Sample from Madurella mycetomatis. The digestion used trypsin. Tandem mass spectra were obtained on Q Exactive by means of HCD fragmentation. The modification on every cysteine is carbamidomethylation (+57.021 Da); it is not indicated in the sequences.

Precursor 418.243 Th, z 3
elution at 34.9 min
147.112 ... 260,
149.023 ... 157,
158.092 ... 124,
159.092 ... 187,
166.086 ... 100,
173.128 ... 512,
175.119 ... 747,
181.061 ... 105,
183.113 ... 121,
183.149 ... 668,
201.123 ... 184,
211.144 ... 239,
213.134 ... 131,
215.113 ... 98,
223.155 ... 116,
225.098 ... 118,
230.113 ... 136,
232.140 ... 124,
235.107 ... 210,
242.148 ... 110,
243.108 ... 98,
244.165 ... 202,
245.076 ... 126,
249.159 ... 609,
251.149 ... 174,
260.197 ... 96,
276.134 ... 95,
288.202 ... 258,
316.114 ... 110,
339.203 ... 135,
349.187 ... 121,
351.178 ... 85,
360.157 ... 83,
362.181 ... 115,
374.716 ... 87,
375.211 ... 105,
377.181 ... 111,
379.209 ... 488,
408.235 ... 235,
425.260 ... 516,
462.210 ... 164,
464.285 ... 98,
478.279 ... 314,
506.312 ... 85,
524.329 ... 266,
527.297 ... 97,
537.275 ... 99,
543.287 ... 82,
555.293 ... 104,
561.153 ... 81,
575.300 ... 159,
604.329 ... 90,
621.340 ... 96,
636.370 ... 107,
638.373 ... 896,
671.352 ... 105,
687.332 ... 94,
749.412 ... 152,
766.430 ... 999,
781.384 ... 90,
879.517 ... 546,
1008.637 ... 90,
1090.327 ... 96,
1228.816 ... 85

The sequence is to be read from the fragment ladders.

With m/z 418.243 and charge 3+, the precursor has a neutral mass of 1251.707 Da.

y ions, from the C-terminus, starting at water plus a proton (19.018):
y1 175.119: +156.101 = R
y2 288.202: +113.083 = L/I
y3 425.260: +137.058 = H
y4 524.329: +99.069 = V
y5 638.373: +114.044 = N
y6 766.430: +128.057 = Q
y7 879.517: +113.087 = L/I
Spacing between the final y ion and MH+: 373.20 = a gap, not read here

Reading, N- to C-terminus: <373.20>LQNVHLR (unresolved stretches are given as masses). Mass does not tell L from I, so L stands for either.

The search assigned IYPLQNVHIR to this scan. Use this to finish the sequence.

The gap of 373.20 is IYP, calculated 373.200.
Whole peptide: calculated 1251.709 Da, measured 1251.707.

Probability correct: 98%
Ions assigned:
175.119,y1 +R
288.202,y2 +I
425.260,y3 +H
213.134,y3²⁺
524.329,y4 +V
638.373,y5 +N
766.430,y6 +Q
879.517,y7 +L
158.092,y1-NH3
408.235,y3-NH3
621.340,y5-NH3
249.159,a2
183.149,int PL-CO
211.144,int PL
215.113,int QN-CO
223.155,int HI-CO
242.148,int LQ
243.108,int QN
251.149,int HI
339.203,int PLQ
351.178,int NVH